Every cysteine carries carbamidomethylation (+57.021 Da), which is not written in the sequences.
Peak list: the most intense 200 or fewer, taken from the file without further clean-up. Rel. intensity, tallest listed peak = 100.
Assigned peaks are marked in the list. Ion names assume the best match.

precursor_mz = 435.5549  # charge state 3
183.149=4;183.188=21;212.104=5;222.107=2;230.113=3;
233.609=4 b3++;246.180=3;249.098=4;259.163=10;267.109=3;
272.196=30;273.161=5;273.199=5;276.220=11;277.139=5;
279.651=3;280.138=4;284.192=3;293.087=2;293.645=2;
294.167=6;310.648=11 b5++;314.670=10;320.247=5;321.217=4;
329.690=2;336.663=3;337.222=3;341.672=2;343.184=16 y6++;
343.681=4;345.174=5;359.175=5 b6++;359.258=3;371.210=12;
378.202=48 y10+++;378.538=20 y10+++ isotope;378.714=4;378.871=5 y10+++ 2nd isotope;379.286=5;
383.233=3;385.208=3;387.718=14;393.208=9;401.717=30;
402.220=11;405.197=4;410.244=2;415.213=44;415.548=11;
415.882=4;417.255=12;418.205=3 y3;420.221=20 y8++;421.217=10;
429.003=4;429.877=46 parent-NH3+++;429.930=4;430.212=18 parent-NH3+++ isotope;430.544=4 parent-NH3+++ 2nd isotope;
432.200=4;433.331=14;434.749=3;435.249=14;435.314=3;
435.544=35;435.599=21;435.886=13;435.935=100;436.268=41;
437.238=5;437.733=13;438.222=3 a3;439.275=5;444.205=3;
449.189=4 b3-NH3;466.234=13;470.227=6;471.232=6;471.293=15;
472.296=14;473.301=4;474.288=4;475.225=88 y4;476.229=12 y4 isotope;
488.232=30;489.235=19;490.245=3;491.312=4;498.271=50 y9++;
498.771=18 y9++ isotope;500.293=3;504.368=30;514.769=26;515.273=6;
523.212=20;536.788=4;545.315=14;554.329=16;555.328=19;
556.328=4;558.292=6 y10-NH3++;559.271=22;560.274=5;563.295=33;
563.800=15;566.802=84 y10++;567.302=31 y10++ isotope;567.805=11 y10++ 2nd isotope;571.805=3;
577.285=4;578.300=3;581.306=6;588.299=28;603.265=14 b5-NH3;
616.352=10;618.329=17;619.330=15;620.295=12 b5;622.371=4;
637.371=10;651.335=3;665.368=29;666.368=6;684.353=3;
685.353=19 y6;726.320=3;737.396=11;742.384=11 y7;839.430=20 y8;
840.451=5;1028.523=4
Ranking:
- (carb)-EHRPGPIGNER [high]
Modified residues: carbamylation on the N-terminus
Molecular formula: C53H85N21O18
Calculated monoisotopic mass: 1303.6381 Da
Precursor error: +3.6 ppm
Share of listed intensity explained: 34%
Backbone bonds with an ion: 8 of 10
Source protein: Protein PRRC2B (PRRC2B, Q5JSZ5)
Protein positions: 1736-1746
Taxon: Homo sapiens
Precursor neutral mass: 1303.643 Da

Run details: Material from Homo sapiens was analysed. The sample: strain: BT-474; material: cultured breast cancer cells; extract: full proteome, hydrophilic strong anion exchange fractionation; fraction: 5. Proteins were proteolysed with trypsin. Fragmentation method: HCD.